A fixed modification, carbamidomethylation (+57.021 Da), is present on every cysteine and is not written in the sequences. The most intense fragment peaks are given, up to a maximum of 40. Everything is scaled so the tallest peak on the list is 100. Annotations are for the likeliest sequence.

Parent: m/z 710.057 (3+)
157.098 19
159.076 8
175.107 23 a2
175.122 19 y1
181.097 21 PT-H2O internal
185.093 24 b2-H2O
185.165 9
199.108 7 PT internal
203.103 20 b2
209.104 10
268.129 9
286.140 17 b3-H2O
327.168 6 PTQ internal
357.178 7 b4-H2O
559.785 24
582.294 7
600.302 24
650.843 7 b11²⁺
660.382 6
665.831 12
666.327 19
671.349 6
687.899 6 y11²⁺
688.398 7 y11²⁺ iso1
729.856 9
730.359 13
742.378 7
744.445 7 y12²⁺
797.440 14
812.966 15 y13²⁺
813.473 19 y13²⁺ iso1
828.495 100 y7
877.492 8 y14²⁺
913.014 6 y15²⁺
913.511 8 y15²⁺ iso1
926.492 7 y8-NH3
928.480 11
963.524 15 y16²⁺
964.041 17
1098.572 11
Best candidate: TTTAEHLFRKDPTQLLTR - 90%
PTMs: none | Formula: C93H154N28O29 | Share of listed intensity explained: 60% | Backbone bonds with an ion: 8 of 17 | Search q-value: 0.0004 | Protein match: Large ribosomal subunit protein uL13 (rplM, A0A0K2GC42) | Organism: Nitrospira moscoviensis | Precursor neutral mass: 2127.149 Da

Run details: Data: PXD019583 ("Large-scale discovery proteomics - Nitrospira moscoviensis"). This one is from Nitrospira moscoviensis. The sample: strain: M-1; genome: NZ_CP011801.1; material: cells; medium: NOB mineral salts medium with nitrite; setting: membrane bioreactor, steady state; extract: membrane protein fraction (DDM solubilised). Peptides were generated by digestion with trypsin. Tandem mass spectra were obtained on Q Exactive.